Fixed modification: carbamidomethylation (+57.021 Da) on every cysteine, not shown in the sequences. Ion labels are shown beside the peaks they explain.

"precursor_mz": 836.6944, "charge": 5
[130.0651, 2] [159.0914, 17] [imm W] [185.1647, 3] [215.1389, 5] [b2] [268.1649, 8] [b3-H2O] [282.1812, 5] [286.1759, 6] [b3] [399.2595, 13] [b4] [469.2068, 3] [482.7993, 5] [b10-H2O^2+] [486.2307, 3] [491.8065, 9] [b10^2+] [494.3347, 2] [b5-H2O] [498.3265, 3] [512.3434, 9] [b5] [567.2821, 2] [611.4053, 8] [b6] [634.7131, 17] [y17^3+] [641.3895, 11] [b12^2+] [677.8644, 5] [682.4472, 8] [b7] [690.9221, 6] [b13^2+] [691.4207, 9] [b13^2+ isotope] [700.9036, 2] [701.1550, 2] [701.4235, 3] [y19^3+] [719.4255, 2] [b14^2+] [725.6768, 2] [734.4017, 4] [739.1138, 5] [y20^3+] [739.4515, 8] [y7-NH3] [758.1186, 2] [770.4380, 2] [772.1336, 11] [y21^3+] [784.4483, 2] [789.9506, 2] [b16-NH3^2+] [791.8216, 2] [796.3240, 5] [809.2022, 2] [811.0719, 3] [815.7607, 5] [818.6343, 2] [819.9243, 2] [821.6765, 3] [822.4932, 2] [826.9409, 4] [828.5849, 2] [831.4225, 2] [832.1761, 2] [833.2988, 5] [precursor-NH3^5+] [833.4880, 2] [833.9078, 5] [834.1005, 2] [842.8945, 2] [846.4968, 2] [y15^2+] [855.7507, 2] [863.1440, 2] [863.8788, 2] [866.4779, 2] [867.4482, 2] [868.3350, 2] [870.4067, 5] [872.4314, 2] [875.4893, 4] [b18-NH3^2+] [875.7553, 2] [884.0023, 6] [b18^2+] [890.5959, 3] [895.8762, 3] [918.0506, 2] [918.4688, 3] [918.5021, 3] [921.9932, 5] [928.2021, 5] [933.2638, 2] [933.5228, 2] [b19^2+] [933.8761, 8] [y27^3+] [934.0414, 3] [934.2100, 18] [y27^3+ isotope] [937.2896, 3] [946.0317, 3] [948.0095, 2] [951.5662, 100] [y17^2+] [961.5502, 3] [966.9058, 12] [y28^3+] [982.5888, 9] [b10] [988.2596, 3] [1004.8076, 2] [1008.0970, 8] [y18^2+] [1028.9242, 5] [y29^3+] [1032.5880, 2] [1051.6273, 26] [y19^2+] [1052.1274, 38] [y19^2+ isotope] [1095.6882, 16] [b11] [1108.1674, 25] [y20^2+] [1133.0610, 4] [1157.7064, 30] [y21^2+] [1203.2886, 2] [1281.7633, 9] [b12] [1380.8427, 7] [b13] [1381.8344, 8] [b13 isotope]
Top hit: ITALLVAGSRLWVGTGNGVVISIPLTETVVLHRGQLLGLR
Posterior probability: 90%
Calculated monoisotopic mass: 4178.4420 Da
Mass error: -1.5 ppm

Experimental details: Organism(s): Homo sapiens. enzyme=trypsin. The experiment used HCD for fragmentation.